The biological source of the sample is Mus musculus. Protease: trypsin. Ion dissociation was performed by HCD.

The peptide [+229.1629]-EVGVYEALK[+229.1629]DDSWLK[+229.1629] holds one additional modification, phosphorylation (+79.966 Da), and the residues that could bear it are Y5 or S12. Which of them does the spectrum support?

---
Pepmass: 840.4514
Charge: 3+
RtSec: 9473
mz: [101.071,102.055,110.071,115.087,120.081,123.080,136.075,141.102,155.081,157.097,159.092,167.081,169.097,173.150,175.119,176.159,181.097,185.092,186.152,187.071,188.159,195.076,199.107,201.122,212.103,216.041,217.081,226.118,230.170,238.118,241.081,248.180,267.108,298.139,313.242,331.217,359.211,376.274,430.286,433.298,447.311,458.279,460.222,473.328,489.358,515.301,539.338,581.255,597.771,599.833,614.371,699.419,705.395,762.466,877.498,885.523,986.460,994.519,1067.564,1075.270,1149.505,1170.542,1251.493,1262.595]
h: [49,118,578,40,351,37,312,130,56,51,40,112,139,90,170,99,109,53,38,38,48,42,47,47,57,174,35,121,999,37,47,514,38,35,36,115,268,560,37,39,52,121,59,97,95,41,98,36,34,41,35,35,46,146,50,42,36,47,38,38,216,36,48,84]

The modification must be on Y5, not on S12, to fit y4 at 762.466 and y5 at 877.498. The site is Y5: [+229.1629]-EVGVY[+79.9663]EALK[+229.1629]DDSWLK[+229.1629].

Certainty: 0.99
Peak identities:
- imm(E), 102.055
- imm(Y), 136.075
- imm(W), 159.092
- imm(Y(ph)), 216.041
- whole tag, 230.170
- a1, 331.217
- b1, 359.211
- y1, 376.274
- a2, 430.286
- b2, 458.279
- y2, 489.358
- b3, 515.301
- b4, 614.371
- y4, 762.466
- y5, 877.498
- y12-17^2, 994.519